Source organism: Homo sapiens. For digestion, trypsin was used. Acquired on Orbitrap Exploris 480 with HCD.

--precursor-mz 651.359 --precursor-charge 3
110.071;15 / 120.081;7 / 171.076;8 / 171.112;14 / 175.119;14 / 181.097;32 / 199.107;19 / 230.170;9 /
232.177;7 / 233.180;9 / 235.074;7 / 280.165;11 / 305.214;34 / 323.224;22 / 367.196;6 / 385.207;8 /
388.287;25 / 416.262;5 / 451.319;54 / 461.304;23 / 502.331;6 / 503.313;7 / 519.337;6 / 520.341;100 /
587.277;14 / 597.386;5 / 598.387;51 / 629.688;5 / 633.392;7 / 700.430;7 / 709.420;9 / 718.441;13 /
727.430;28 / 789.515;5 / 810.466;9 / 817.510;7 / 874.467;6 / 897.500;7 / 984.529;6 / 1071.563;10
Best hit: SK(tmtpro)PTVSSSM(ox)EFK(tmtpro) (prob. 99%)
Formula: C73[13C]14H144N16[15N]4O27S | Monoisotopic mass: 1951.0582 Da | Matched intensity: 70% | Backbone bonds with an ion: 7 of 11 | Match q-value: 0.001 | Protein match: Apolipoprotein B-100 (APOB, P04114) | Organism: Homo sapiens
Assignments:
120.081 → Imm-F
171.112 → internal PT-CO
181.097 → internal PT-H2O
199.107 → internal PT
235.074 → internal SM(ox)
305.214 → cleaved tag
385.207 → internal PTVS
451.319 → y1+
502.331 → b2-H2O+
503.313 → b2-NH3+
520.341 → b2+
598.387 → y2+
700.430 → b4-H2O+
709.420 → y3-H2O+
718.441 → b4+
727.430 → y3+
789.515 → a5+
810.466 → y4-CH4SO+
817.510 → b5+
874.467 → y4+
897.500 → y5-CH4SO+
984.529 → y6-CH4SO+
1071.563 → y7-CH4SO+